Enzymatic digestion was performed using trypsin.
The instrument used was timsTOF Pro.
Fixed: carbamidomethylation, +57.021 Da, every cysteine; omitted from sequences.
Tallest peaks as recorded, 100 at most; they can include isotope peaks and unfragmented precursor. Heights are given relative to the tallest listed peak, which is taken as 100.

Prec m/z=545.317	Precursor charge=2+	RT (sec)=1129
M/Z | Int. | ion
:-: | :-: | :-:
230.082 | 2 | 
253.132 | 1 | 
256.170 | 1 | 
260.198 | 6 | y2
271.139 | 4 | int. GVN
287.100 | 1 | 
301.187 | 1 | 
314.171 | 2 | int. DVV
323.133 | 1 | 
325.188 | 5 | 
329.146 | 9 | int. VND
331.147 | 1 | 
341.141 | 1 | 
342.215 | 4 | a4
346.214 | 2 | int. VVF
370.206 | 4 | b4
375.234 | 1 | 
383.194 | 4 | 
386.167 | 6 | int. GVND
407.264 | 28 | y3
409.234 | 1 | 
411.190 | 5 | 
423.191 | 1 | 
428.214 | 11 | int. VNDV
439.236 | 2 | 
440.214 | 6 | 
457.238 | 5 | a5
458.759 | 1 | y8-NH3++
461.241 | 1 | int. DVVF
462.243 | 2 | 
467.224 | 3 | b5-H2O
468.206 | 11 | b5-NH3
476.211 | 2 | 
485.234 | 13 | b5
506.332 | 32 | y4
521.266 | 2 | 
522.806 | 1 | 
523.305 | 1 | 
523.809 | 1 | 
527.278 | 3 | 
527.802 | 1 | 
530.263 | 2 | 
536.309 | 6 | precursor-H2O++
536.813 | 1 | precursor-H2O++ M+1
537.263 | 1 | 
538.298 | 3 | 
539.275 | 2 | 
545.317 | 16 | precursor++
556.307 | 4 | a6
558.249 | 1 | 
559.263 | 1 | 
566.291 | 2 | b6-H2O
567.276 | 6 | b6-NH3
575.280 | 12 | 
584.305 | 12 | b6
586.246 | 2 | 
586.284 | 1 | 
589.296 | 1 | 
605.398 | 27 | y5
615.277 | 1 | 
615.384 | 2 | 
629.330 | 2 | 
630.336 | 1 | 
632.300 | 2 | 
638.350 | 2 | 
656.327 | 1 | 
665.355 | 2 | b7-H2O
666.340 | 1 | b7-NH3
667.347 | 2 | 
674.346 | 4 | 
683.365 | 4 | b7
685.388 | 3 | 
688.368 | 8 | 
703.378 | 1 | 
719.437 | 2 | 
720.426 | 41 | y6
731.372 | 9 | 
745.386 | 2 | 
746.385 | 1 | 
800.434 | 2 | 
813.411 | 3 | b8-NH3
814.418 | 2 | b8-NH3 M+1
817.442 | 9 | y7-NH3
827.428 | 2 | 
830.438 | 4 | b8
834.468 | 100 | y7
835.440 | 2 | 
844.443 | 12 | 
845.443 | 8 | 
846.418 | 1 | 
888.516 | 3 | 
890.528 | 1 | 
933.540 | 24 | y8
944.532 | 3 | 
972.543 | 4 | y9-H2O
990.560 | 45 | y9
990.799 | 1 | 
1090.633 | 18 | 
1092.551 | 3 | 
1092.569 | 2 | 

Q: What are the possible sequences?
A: VGVNDVVFIK [confident]

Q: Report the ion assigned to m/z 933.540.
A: The peak at m/z 933.540 is the ion y8, which here means the last 8 residues (VNDVVFIK), charge 1+.

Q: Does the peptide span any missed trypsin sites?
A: Zero.

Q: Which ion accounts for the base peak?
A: That peak, m/z 834.468, is y7: the last 7 residues (NDVVFIK), charge 1+.